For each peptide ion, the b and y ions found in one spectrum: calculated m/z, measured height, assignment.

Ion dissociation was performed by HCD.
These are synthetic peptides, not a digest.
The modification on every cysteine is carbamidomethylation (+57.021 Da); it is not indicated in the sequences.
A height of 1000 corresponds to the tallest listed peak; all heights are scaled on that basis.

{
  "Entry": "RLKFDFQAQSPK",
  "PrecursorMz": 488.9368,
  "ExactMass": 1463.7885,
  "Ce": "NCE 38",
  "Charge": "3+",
  "MZ": [147.113, 244.166, 270.192, 273.182, 330.695, 331.198, 398.287, 404.229, 459.256, 468.259, 503.777, 530.293, 545.356, 567.806, 658.352, 660.383, 805.420, 807.451, 920.447, 935.510, 1006.547],
  "rel": [250, 1000, 220, 100, 270, 640, 340, 110, 130, 50, 110, 500, 180, 20, 180, 600, 70, 70, 30, 40, 40],
  "ann": ["y1", "y2", "b2", "b4 2+", "b5 2+", "y3", "b3", "b6 2+", "y4", "b7 2+", "b8 2+", "y5", "b4", "b9 2+", "y6", "b5", "y7", "b6", "y8", "b7", "b8"]
}

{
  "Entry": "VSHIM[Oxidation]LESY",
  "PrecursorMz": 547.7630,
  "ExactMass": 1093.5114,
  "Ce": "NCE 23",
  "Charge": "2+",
  "MZ": [182.081, 269.113, 324.167, 349.189, 398.156, 413.710, 437.251, 457.226, 511.240, 584.286, 697.370, 826.413, 913.445],
  "rel": [670, 900, 40, 20, 30, 140, 70, 210, 30, 160, 230, 1000, 580],
  "ann": ["y1", "y2", "b3", "b6 2+", "y3", "b7 2+", "b4", "b8 2+", "y4", "b5", "b6", "b7", "b8"]
}

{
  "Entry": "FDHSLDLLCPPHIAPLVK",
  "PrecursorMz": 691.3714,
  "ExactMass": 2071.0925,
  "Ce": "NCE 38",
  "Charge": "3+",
  "MZ": [147.113, 246.181, 389.253, 400.162, 437.779, 456.318, 486.305, 487.194, 527.355, 600.278, 640.439, 715.305, 716.838, 777.498, 828.389, 874.551, 941.473, 971.604, 1101.503],
  "rel": [1000, 460, 110, 480, 190, 570, 360, 210, 390, 100, 80, 490, 230, 250, 550, 270, 330, 440, 250],
  "ann": ["y1", "y2", "y7 2+", "b3", "y8 2+", "y4", "y9 2+", "b4", "y5", "b5", "y6", "b6", "b12 2+", "y7", "b7", "y8", "b8", "y9", "b9"]
}

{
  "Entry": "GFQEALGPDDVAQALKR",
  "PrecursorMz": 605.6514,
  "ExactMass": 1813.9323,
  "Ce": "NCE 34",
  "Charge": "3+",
  "MZ": [175.119, 205.097, 244.171, 303.214, 333.156, 343.719, 393.253, 416.298, 450.767, 462.198, 487.335, 508.280, 533.235, 556.807, 585.317, 615.394, 641.859, 646.320, 677.378, 686.431, 741.899, 785.499, 805.928, 900.526, 1015.553, 1112.606, 1169.627, 1282.711],
  "rel": [160, 140, 20, 70, 90, 20, 30, 60, 90, 60, 170, 40, 50, 480, 1000, 180, 310, 20, 180, 460, 90, 150, 10, 140, 110, 120, 170, 20],
  "ann": ["y1", "b2", "y4 2+", "y2", "b3", "y6 2+", "y7 2+", "y3", "y8 2+", "b4", "y4", "y9 2+", "b5", "y10 2+", "y11 2+", "y5", "y12 2+", "b6", "y13 2+", "y6", "y14 2+", "y7", "y15 2+", "y8", "y9", "y10", "y11", "y12"]
}

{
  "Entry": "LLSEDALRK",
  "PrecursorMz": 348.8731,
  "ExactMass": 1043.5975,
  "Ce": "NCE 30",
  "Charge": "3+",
  "MZ": [147.113, 227.175, 244.171, 301.685, 303.214, 366.206, 409.722, 416.298, 466.264, 487.335, 602.362, 731.405, 818.437],
  "rel": [110, 70, 90, 90, 100, 90, 450, 200, 90, 470, 1000, 320, 470],
  "ann": ["y1", "b2", "y4 2+", "y5 2+", "y2", "y6 2+", "y7 2+", "y3", "y8 2+", "y4", "y5", "y6", "y7"]
}

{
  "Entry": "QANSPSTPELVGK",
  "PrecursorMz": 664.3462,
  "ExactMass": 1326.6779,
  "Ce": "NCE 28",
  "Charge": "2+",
  "MZ": [147.113, 200.103, 204.134, 303.203, 314.146, 401.178, 416.287, 464.261, 507.777, 642.382, 686.310, 743.430, 783.363, 830.462, 927.515, 1014.547, 1124.558, 1128.589, 1181.580, 1199.627],
  "rel": [167, 333, 521, 188, 125, 167, 104, 333, 62, 521, 42, 125, 42, 167, 1000, 250, 42, 333, 21, 62],
  "ann": ["y1", "b2", "y2", "y3", "b3", "b4", "y4", "y9 2+", "y10 2+", "y6", "b7", "y7", "b8", "y8", "y9", "y10", "b11", "y11", "b12", "y12"]
}

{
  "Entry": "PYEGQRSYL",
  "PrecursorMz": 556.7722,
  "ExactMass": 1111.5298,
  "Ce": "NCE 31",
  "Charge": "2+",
  "MZ": [132.102, 261.123, 366.177, 390.166, 409.693, 491.225, 538.298, 666.357, 723.378, 818.379, 852.421, 981.442, 1015.484],
  "rel": [40, 230, 30, 60, 60, 50, 50, 40, 500, 20, 1000, 20, 910],
  "ann": ["y1", "b2", "b6 2+", "b3", "b7 2+", "b8 2+", "y4", "y5", "y6", "b7", "y7", "b8", "y8"]
}

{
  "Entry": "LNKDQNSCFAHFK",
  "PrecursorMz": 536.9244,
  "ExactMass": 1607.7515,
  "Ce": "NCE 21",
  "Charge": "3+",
  "MZ": [228.134, 627.272, 649.346, 691.320, 748.341, 809.376],
  "rel": [200, 200, 400, 1000, 1000, 400],
  "ann": ["b2", "y10 2+", "y5", "y11 2+", "y12 2+", "y6"]
}

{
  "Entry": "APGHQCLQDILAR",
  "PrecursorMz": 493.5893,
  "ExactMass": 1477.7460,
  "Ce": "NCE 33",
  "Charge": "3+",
  "MZ": [169.097, 175.119, 246.122, 246.156, 326.137, 359.240, 363.178, 382.679, 446.708, 472.324, 491.236, 504.222, 587.351, 627.325, 651.267, 655.835, 704.362, 715.410, 764.351, 828.494, 892.409, 988.524, 1007.436, 1116.583],
  "rel": [20, 230, 40, 170, 90, 580, 20, 80, 30, 530, 60, 100, 1000, 60, 170, 80, 150, 470, 150, 70, 10, 70, 90, 60],
  "ann": ["b2", "y1", "b5 2+", "y2", "b6 2+", "y3", "b4", "b7 2+", "b8 2+", "y4", "b5", "b9 2+", "y5", "y10 2+", "b6", "y11 2+", "y12 2+", "y6", "b7", "y7", "b8", "y8", "b9", "y9"]
}

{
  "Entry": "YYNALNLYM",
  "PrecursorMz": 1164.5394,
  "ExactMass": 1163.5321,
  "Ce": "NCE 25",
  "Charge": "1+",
  "MZ": [313.122, 327.134, 441.177, 512.214, 540.249, 625.298, 653.333, 739.341, 838.413, 852.425, 1015.488],
  "rel": [110, 50, 290, 460, 30, 320, 50, 380, 30, 1000, 320],
  "ann": ["y2", "b2", "b3", "b4", "y4", "b5", "y5", "b6", "y7", "b7", "b8"]
}

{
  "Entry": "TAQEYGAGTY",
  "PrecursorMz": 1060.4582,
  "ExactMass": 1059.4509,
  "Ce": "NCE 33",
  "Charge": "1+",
  "MZ": [173.092, 182.081, 301.151, 340.150, 411.187, 430.193, 468.209, 593.257, 631.272, 650.278, 721.315, 760.315, 778.337, 879.384],
  "rel": [330, 200, 710, 110, 70, 1000, 130, 250, 380, 170, 150, 200, 80, 50],
  "ann": ["b2", "y1", "b3", "y3", "y4", "b4", "y5", "b5", "y6", "b6", "b7", "y7", "b8", "b9"]
}

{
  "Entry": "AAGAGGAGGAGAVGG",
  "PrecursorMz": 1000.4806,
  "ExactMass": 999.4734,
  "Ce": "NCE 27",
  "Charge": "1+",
  "MZ": [200.103, 232.129, 271.140, 328.162, 360.188, 385.183, 431.225, 456.220, 488.246, 513.242, 545.268, 570.263, 616.305, 641.300, 673.326, 698.322, 730.348, 769.359, 801.385, 858.406, 868.427, 925.449, 929.444],
  "rel": [10, 20, 20, 50, 30, 160, 30, 210, 120, 150, 330, 290, 100, 500, 110, 370, 190, 870, 50, 210, 1000, 160, 20],
  "ann": ["b3", "y3", "b4", "b5", "y5", "b6", "y6", "b7", "y7", "b8", "y8", "b9", "y9", "b10", "y10", "b11", "y11", "b12", "y12", "y13", "b13", "b14", "y14"]
}

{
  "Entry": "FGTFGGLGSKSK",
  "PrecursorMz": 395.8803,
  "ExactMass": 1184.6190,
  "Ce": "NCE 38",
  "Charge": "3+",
  "MZ": [147.113, 205.097, 225.140, 234.145, 253.650, 306.145, 310.192, 338.703, 362.240, 367.214, 440.748, 449.272, 491.272, 506.293, 567.256, 619.377, 676.399, 733.420, 880.489],
  "rel": [150, 620, 50, 520, 70, 120, 60, 40, 310, 70, 40, 250, 10, 1000, 10, 160, 280, 760, 140],
  "ann": ["y1", "b2", "y4 2+", "y2", "y5 2+", "b3", "y6 2+", "y7 2+", "y3", "y8 2+", "y9 2+", "y4", "y10 2+", "y5", "b6", "y6", "y7", "y8", "y9"]
}

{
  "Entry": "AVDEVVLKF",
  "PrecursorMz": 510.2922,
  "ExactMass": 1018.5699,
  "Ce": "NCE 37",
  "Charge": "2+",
  "MZ": [166.086, 171.113, 286.140, 294.181, 407.265, 415.182, 506.334, 514.251, 605.402, 613.319, 734.445, 849.472, 948.540],
  "rel": [260, 640, 290, 1000, 400, 210, 200, 140, 110, 20, 70, 250, 10],
  "ann": ["y1", "b2", "b3", "y2", "y3", "b4", "y4", "b5", "y5", "b6", "y6", "y7", "y8"]
}